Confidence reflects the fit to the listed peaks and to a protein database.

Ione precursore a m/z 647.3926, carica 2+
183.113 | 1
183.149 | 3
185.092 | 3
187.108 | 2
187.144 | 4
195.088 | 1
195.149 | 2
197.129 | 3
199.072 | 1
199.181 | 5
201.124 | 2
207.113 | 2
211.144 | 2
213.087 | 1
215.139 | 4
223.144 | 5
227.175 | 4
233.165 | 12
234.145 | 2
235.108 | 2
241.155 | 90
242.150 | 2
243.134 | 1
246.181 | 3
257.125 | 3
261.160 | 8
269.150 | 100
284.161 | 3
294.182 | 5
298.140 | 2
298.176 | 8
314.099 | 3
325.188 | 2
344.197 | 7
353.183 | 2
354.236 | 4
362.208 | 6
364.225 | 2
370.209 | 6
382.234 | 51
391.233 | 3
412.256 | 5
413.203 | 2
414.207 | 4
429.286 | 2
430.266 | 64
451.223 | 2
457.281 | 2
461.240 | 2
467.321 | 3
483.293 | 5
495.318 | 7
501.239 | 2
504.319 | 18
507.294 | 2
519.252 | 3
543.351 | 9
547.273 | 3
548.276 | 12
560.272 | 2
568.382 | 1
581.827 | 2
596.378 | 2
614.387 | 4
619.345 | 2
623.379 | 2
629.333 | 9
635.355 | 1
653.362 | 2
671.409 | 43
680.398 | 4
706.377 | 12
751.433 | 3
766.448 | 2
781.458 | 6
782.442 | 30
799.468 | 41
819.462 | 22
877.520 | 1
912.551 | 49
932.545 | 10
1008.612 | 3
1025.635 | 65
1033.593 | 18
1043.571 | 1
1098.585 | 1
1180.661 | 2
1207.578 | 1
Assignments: 246.181: y(2) +VK, 430.266: y(4) +PS, 543.351: y(5) +L, 614.387: y(6) +A, 671.409: y(7) +G, 799.468: y(8) +Q, 912.551: y(9) +I, 1025.635: y(10) +L, 269.150: b(2) +[Delta:H(2)C(2)]-EI, 382.234: b(3) +L, 495.318: b(4) +I, 623.379: b(5) +Q, 680.398: b(6) +G, 751.433: b(7) +A, 412.256: y(4)-H2O, 596.378: y(6)-H2O, 781.458: y(8)-H2O, 782.442: y(8)-NH3, 391.233: y(8)-H2O++, 1008.612: y(10)-NH3, 504.319: y(10)-H2O++, 364.225: b(3)-H2O, 241.155: a(2), 354.236: a(3), 467.321: a(4), 183.149: int(LP-CO), 185.092: int(PS), 187.108: int(SV), 199.181: int(IL-CO), 211.144: int(LP), 227.175: int(IL), 242.150: int(IQ), 257.125: int(QGA), 284.161: int(PSV), 298.176: int(LPS), 370.209: int(IQGA)
First choice: [Delta:H(2)C(2)]-EILIQGALPSVK
Est. probability: 0.90
Mods: an acetaldehyde adduct on the N-terminus; Calculated mass: 1292.7704 Da; Explained intensity: 76%; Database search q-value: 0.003; Source protein: Acetyl-CoA carboxylase (ACC1, Q00955); Residues: 1027-1038; Observed mass: 1292.771 Da

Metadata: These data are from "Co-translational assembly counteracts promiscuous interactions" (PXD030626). Sample origin: Saccharomyces cerevisiae. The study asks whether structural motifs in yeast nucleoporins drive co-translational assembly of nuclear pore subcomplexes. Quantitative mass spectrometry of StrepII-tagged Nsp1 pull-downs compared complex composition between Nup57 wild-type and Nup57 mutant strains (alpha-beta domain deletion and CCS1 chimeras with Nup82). Sample conditions: material: affinity pull-down eluate. Digestion protease: trypsin. MS/MS acquired on Orbitrap Fusion Lumos. Fragment peaks have been charge-reduced to 1+ wherever their charge could be determined.